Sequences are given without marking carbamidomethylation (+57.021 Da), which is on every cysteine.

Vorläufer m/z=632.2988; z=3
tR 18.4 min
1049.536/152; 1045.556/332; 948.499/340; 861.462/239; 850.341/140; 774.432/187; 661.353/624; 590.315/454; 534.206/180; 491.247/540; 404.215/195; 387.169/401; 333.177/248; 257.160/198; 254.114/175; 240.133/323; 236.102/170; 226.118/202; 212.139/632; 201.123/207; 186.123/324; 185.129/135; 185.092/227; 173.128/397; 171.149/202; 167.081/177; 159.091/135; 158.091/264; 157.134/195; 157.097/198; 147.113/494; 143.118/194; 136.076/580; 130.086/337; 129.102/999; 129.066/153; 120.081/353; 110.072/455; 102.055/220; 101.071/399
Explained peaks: 101.071 Q immonium; 102.055 E immonium; 129.102 y1-H2O; 130.086 y1-NH3; 147.113 y1; 333.177 y3; 387.169 b3; 404.215 y4; 491.247 y5; 534.206 b4; 590.315 y6; 661.353 y7; 774.432 y8; 850.341 b7; 861.462 y9; 948.499 y10; 1045.556 y11
Peptide call: [Formyl]-NIMM[Oxidation]TQSPSSLAVSAGEK, 0.85; or other, 0.15
Elemental formula: C77H131N21O30S2
Theoretical neutral mass: 1893.8812 Da
Precursor mass error: -3.5 ppm
Observed mass: 1893.875 Da
Order not fixed by the main ion series: N1-M3, T5-S7, G16-E17

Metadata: The protease used was trypsin. MS2 spectra: HCD, acquired on Q Exactive HF.